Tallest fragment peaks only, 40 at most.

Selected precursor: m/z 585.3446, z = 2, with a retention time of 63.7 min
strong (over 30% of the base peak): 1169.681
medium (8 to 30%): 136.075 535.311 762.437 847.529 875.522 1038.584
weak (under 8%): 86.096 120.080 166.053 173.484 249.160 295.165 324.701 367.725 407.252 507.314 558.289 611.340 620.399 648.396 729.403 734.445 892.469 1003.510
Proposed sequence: RLHQINIYL (prob. 99%)
Chemical formula: C54H88N16O13 | Monoisotopic mass: 1168.6717 Da | Matched intensity: 93% | Bond coverage: 6 of 8 | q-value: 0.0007 | From protein: Polypeptide N-acetylgalactosaminyltransferase 12 (GALNT12, Q8IXK2) | Residues: 99-107 | Organism: Homo sapiens
Peaks accounted for: [(86.096, "imm. L/I"), (136.075, "imm. Y"), (295.165, "y2+"), (324.701, "b5++"), (407.252, "b3+"), (507.314, "a4+"), (535.311, "b4+"), (620.399, "a5+"), (648.396, "b5+"), (734.445, "a6+"), (762.437, "b6+"), (847.529, "a7+"), (875.522, "b7+"), (1038.584, "b8+"), (1169.681, "prec+")]

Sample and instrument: This sample is of Homo sapiens origin. Sample details: run type: fraction series; strain: SK-N-MC expressing HLA-A*02:01; material: cells; health: Ewing sarcoma; treatment: untreated; extract: HLA class I peptides (bb7.2 immunoprecipitation); fraction: 6. Take into account that no protease digestion was applied to these peptides. Instrument for these spectra: Orbitrap Fusion.